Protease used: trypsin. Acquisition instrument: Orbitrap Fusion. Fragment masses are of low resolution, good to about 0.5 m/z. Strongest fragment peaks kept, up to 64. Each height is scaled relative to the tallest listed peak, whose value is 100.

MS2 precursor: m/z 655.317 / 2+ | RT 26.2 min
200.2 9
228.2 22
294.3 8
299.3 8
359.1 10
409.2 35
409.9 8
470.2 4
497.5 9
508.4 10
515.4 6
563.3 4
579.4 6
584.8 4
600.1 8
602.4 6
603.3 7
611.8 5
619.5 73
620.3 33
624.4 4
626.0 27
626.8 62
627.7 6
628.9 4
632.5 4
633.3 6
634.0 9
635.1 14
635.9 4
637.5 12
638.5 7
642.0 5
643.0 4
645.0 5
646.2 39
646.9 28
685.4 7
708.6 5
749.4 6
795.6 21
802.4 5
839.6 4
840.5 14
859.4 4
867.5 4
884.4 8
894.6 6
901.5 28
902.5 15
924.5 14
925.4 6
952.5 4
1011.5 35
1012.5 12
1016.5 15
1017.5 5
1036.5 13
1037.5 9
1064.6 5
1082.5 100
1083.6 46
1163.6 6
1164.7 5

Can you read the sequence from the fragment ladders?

Given a precursor m/z of 655.317 and a charge of 2+, the neutral mass equals 1308.619 Da.

The y ladder begins at 19.018 (water plus a proton) and is read from the C-terminus:
y2 294.3: +275.3 = possibly C(+57.02) + D, or F + K/Q, or K/Q + M(+15.99) (order not shown)
y3 409.2: +114.9 = D
y4 508.4: +99.2 = V
y5 579.4: +71.0 = A
y7 795.6: +216.2 = possibly D + T, or E + S (order not shown)
y8 924.5: +128.9 = E
y9 1011.5: +87.0 = S
y10 1082.5: +71.0 = A
What remains between the final y ion and the whole peptide (MH+)? 227.1 = possibly A + R, or K/Q + V, or L/I + N (order not shown)

b series, reading in from the N-terminus, initial value a proton (1.007):
b2 228.2: +227.2 = possibly A + R, or K/Q + V, or L/I + N (order not shown)
b3 299.3: +71.1 = A
b5 515.4: +216.1 = possibly D + T, or E + S (order not shown)
b6 602.4: +87.0 = S
b8 802.4: +200.0 = possibly A + E, or L/I + S, or T + V (order not shown)
b9 901.5: +99.1 = V
b10 1016.5: +115.0 = D
b11 1163.6: +147.1 = F
Subtracting water and the last b ion from MH+: 128.0 = K/Q

Joining the ladders at b 602.4 and y 579.4: 128.8 = E

That gives [227.2 Da]ASESEAVDF(K/Q); these steps do not settle the rest.

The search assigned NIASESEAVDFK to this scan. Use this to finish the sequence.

- NI: calculated 227.127, observed 227.2
The whole peptide comes to 1308.620 Da, against 1308.619 measured.

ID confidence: confident
Labelled peaks:
m/z 200.2: a2
m/z 228.2: b2
m/z 294.3: y2
m/z 299.3: b3
m/z 409.2: y3
m/z 508.4: y4
m/z 515.4: b5
m/z 579.4: y5
m/z 602.4: b6
m/z 646.2: precursor-H2O++
m/z 795.6: y7
m/z 802.4: b8
m/z 884.4: b9-NH3
m/z 901.5: b9
m/z 902.5: b9 isotope
m/z 924.5: y8
m/z 925.4: y8 isotope
m/z 1011.5: y9
m/z 1012.5: y9 isotope
m/z 1016.5: b10
m/z 1017.5: b10 isotope
m/z 1064.6: y10-H2O
m/z 1082.5: y10
m/z 1083.6: y10 isotope
m/z 1163.6: b11
m/z 1164.7: b11 isotope